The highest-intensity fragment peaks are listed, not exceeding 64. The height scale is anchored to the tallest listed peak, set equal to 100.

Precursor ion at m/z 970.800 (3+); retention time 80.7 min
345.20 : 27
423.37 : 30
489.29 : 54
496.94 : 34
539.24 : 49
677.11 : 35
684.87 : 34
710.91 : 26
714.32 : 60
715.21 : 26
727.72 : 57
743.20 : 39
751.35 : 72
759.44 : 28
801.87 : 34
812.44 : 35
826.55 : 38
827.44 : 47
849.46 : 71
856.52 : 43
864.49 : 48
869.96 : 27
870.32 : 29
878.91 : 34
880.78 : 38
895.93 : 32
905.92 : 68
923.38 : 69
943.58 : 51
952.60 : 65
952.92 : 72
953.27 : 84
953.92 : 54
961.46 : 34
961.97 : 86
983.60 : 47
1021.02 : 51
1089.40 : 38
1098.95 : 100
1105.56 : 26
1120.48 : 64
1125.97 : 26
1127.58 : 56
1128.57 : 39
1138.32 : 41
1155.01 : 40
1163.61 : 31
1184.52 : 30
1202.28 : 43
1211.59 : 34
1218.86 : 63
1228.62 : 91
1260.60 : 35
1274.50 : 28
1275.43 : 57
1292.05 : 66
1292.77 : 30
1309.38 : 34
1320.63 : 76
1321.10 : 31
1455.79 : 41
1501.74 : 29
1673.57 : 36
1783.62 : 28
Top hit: AAQGGAEEGVLSTHTPGQVDNSAMIGSGLR [probable]
Molecular formula: C119H196N38O45S
Calculated monoisotopic mass: 2909.3937 Da
Explained intensity: 35%
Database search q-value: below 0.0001
Source protein: Arginase (AB1Y20_014035, A0AB34IHE9)
Protein positions: 158-187
Organism: Prymnesium parvum
Assigned peaks: 1098.95 (y22²⁺); 953.27 (b20²⁺); 1320.63 (y27²⁺); 751.35 (y15²⁺); 1292.05 (y26²⁺); 1120.48 (y11); 714.32 (b8); 489.29 (y5); 1021.02 (y20²⁺); 983.60 (b11); 1155.01 (b24²⁺); 1089.40 (b23²⁺); 801.87 (y16²⁺); 1211.59 (b25²⁺); 895.93 (b19²⁺); 1163.61 (y23²⁺); 1501.74 (y15); 870.32 (b10); 1274.50 (b27-H2O²⁺); 345.20 (y3); 715.21 (b8 iso1)

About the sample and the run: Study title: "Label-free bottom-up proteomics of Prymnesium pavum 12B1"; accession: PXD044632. Sample origin: Prymnesium parvum. Recorded for this sample: strain: 12B1; material: lyophilized cell pellet; extract: tryptic peptides (urea/SDS lysate). Protease: trypsin. These are CID spectra acquired on Orbitrap Fusion. MS2 resolution: low (0.5 m/z tolerance).